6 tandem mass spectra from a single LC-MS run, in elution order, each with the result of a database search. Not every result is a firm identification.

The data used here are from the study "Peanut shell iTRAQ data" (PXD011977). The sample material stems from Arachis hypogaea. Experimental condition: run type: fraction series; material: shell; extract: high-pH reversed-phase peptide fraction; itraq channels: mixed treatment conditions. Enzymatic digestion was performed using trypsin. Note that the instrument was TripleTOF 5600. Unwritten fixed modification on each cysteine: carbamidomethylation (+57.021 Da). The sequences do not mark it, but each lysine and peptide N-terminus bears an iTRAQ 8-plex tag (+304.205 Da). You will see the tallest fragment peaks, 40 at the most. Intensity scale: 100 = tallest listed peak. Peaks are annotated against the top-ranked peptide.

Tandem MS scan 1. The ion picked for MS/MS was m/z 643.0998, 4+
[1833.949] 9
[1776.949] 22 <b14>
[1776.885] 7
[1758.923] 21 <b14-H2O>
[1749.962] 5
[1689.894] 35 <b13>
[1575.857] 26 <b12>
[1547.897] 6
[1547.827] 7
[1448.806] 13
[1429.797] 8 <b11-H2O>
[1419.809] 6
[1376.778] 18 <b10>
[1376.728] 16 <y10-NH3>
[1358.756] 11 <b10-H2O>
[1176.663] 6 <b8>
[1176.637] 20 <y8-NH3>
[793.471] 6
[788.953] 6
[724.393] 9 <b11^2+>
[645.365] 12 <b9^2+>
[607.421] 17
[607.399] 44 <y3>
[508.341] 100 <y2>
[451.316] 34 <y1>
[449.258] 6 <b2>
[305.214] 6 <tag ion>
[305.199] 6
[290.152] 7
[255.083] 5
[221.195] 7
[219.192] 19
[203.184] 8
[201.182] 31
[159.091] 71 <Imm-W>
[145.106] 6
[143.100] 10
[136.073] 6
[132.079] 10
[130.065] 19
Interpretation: GSITDRIEISAQNSWVGK (prob. 99%)
Elemental formula: C98[13C]14H185N31[15N]2O35 | Precursor mass error: -16.3 ppm

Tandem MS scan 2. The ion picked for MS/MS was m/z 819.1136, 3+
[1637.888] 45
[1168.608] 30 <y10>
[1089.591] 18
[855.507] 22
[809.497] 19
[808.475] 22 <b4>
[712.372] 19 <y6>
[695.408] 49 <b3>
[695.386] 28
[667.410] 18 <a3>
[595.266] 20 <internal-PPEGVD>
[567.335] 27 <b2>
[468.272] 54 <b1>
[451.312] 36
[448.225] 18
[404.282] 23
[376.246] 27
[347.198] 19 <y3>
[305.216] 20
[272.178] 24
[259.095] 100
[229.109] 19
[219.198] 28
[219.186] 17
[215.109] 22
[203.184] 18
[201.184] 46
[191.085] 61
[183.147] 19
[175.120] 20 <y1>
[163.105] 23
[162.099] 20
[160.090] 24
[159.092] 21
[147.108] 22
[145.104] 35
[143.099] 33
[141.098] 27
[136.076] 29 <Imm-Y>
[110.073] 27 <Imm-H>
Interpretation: YVQLPPEGVDVELLHDATR (prob. 90%)
Elemental formula: C103[13C]7H175N28[15N]O34 | Precursor mass error: +5.2 ppm

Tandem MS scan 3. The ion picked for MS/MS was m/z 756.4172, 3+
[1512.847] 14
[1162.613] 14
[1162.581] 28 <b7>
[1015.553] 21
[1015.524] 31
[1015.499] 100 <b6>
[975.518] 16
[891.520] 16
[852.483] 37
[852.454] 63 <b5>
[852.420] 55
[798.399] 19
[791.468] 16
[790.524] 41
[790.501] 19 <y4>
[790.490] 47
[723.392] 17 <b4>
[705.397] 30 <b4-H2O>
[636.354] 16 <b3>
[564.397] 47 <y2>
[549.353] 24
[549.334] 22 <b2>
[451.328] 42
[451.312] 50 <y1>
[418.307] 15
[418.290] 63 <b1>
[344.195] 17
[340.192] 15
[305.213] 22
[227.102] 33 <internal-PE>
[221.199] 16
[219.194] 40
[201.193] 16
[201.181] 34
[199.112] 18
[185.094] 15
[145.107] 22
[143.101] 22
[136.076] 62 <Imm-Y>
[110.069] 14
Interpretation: IMSSEYFITTPEIK (prob. 99%)
Elemental formula: C90[13C]14H167N21[15N]2O30S | Precursor mass error: -3.6 ppm

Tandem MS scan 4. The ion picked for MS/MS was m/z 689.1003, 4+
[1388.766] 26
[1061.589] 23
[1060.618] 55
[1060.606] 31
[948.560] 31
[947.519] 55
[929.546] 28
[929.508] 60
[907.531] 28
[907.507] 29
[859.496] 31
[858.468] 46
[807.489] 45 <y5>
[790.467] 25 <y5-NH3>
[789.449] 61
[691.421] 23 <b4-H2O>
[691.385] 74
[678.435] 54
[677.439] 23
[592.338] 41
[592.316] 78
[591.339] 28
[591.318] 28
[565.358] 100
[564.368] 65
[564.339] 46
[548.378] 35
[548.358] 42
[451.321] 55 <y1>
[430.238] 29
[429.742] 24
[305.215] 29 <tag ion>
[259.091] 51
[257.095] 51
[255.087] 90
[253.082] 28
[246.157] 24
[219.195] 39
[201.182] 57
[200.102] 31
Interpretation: TFVGNEMFDGTMVNVADGLK (prob. 60%) or anything else (prob. 40%)

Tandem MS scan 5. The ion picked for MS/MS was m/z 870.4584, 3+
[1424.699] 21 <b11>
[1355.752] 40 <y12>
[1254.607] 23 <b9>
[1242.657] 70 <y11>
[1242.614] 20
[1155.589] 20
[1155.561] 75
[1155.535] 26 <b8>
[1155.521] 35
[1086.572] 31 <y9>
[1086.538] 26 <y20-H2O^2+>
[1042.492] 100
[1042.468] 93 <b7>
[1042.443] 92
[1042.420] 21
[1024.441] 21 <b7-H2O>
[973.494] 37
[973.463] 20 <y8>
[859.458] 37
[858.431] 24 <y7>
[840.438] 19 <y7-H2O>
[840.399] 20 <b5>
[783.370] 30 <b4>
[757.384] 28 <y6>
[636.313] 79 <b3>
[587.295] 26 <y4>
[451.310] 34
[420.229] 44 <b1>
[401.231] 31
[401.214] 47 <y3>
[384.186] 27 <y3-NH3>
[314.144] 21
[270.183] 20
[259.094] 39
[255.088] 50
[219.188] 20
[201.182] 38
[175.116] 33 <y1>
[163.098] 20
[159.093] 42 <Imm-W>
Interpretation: DTDFGSDLVIGVIDTGIWPER (prob. 99%)
Elemental formula: C110[13C]7H181N28[15N]O38 | Precursor mass error: +7.9 ppm

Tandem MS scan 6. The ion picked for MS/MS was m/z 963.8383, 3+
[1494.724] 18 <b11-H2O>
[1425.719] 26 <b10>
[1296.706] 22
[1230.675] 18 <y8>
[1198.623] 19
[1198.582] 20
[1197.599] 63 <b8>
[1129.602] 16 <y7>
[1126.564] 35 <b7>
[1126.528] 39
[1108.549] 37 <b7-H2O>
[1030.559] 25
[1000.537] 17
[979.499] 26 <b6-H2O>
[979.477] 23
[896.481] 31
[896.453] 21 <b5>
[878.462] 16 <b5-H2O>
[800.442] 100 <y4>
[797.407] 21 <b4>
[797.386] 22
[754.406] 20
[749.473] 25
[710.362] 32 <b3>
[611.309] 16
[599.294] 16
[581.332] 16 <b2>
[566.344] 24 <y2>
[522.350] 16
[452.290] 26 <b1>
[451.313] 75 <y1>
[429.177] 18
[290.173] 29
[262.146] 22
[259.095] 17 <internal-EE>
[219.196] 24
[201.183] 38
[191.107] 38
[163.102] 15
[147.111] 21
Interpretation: FEESVTEAVESFTESISFDK (prob. 99%)
Elemental formula: C115[13C]14H197N27[15N]2O45 | Precursor mass error: +17.4 ppm